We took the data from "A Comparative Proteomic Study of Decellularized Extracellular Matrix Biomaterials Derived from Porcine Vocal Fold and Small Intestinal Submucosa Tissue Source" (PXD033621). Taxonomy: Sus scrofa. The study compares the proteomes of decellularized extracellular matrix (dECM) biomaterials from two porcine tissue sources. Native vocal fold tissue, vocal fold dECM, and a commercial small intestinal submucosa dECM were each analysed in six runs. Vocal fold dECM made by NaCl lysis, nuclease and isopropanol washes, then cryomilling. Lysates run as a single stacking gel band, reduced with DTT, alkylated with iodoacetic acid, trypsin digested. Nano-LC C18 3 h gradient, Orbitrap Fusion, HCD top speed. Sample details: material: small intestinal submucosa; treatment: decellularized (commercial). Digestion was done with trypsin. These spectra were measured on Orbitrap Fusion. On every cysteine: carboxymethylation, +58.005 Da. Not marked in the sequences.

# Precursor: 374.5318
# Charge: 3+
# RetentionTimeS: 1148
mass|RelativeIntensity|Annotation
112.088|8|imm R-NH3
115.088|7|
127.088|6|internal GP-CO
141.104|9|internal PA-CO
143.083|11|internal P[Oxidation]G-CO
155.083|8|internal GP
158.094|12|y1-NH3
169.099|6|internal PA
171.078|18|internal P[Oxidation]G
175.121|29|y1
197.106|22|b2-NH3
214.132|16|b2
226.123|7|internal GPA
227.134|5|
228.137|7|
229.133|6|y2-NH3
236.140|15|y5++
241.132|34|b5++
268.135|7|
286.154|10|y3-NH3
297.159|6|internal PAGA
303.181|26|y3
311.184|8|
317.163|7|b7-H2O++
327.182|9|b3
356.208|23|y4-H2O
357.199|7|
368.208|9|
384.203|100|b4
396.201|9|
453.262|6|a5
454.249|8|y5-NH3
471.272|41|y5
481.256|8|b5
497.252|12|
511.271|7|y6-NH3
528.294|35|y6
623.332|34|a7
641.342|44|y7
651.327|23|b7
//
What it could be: {"GRP[Oxidation]GPP[Oxidation]GPAGAR": "70%"}